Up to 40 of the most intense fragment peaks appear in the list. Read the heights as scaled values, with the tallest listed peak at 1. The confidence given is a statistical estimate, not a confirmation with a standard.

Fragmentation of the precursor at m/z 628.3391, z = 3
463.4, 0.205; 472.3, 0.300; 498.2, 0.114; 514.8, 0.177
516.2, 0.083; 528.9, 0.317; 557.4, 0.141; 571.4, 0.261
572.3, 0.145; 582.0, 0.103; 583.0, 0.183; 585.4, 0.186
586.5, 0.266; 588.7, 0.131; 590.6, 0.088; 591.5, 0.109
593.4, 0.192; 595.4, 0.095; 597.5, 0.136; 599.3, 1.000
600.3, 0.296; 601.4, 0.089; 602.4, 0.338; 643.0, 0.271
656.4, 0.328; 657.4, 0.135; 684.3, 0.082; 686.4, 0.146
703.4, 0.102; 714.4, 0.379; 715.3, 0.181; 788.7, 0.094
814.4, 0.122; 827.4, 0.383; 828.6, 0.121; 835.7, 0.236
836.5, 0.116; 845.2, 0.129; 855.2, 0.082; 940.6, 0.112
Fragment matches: y5 (599.3), y6 (714.4), y7 (827.4), y8 (940.6), b4 (516.2), b6 (686.4), b7 (814.4), b8(2+) (472.3), b9(2+) (528.9), b10(2+) (585.4), b11(2+) (643.0), b15(2+) (855.2), b4-H2O (498.2), y5 isotope (600.3), y6 isotope (715.3), y7 isotope (828.6)
Suggested sequence: GH(+57.02)YTIGKEIIDPVLDR [outside chance] or (+57.02)-GHYTIGKEIIDPVLDR [outside chance] or GHYTIGK(+57.02)EIIDPVLDR [outside chance]
Localization is not certain.
Observed mass: 1881.995 Da

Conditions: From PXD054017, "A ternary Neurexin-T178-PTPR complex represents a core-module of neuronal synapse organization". Organisms in this study: Mus musculus and Rattus norvegicus. Multi-epitope affinity purifications with many antibodies against synaptic proteins, using solubilized mouse brain membranes, were analysed by label-free MS to map trans-synaptic protein networks; IgG and target-knockout APs serve as negative controls. Knockdown of the tetraspanin T178B in cultured neurons tested its role in the Neurexin-T178-PTPR core module. Sample conditions: material: brain membrane fraction; treatment: affinity purification with anti-RTN4R; method: Orbitrap Elite, CID top10. Protease for the digest: trypsin. Fragment tolerance: 0.5 m/z.